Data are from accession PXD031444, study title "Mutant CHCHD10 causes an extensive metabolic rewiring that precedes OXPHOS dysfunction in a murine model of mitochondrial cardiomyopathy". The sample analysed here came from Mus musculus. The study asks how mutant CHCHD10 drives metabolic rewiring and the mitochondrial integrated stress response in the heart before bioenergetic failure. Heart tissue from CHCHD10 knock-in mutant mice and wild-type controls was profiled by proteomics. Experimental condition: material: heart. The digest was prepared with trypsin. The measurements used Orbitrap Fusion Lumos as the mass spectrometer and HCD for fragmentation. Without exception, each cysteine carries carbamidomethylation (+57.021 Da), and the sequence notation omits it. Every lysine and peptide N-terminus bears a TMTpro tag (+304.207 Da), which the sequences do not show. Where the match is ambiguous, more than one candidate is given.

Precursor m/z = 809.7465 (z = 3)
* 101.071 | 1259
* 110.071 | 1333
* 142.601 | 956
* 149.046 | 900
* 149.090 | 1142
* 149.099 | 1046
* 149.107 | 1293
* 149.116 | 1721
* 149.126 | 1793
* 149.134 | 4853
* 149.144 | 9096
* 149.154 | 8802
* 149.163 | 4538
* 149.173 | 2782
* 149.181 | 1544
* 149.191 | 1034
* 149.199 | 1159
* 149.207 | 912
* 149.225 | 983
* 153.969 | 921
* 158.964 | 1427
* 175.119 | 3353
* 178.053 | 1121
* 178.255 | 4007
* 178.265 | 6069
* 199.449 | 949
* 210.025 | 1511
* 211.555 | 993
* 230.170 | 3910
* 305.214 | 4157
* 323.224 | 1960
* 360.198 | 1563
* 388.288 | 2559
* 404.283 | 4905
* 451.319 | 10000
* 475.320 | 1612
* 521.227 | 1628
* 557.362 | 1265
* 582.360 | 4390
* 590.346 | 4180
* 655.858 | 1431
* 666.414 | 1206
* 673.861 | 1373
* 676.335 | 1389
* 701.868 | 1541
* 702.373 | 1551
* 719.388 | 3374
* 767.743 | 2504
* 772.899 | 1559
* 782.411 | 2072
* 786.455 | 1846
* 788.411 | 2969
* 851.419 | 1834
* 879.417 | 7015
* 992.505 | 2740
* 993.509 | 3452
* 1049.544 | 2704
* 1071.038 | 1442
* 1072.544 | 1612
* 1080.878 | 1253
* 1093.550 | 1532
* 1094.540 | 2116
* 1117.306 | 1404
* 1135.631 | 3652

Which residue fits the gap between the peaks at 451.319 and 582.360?
The gap is 131.041, which matches methionine (M), residue mass 131.040.

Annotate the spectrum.
y1 +K 451.32, y2 +M 582.36, y4 +GF 786.46, b1 +V 404.28, b2 +A 475.32, b3 +D 590.35, b4 +E 719.39, b5 +C 879.42, b6 +I 992.51, a5 851.42, p-CH4SO^3+ 788.41, imm. Q 101.07, tag ion 305.21

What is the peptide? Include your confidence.
VADECIQIM[Oxidation]GGM[Oxidation]GFMK
Chance of being right: 0.90

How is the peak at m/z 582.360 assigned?
The ion y2 gives the peak at m/z 582.360; it corresponds to the last 2 residues (MK), charge 1+.

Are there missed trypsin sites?
Missed sites: 0.